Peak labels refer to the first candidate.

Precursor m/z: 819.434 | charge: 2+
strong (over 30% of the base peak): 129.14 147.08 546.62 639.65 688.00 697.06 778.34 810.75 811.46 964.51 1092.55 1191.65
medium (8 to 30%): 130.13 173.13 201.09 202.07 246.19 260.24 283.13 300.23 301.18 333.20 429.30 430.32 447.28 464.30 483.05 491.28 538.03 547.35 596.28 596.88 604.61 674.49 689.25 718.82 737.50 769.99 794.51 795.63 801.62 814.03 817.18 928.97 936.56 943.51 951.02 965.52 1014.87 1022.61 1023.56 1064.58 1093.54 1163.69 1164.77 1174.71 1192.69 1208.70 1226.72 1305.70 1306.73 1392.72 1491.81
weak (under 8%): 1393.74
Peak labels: 147.08 (y1); 246.19 (y2); 333.20 (y3); 447.28 (y4); 674.49 (y6); 1174.71 (y12); 464.30 (b4); 778.34 (b8); 964.51 (b10); 1092.55 (b11); 1191.65 (b12); 1305.70 (b13); 1392.72 (b14); 697.06 (b14++); 1491.81 (b15); 129.14 (y1-H2O); 429.30 (y4-H2O); 936.56 (a10); 1064.58 (a11); 810.75 (parent-H2O++); 965.52 (b10 13C); 1093.54 (b11 13C); 1192.69 (b12 13C); 1306.73 (b13 13C); 1393.74 (b14 13C)
Possible sequences:
#1 GSYRGGSISVQVNSVK | 0.99
PTMs: none | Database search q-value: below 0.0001 | Protein match: Nucleolar and coiled-body phosphoprotein 1 (Nolc1, E9Q5C9) | Location: 683-698 | Taxon: Mus musculus

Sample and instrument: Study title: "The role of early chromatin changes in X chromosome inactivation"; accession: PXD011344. In terms of species, the sample is from Mus musculus. Sample conditions: strain: TX1072 female embryonic stem cell line or derived clone; material: embryonic stem cell nuclear extract; extract: anti-FLAG immunoprecipitation, on-bead digest. The digestion used trypsin. Run on Orbitrap Fusion, fragmented with HCD. MS2 resolution: low (0.5 m/z tolerance).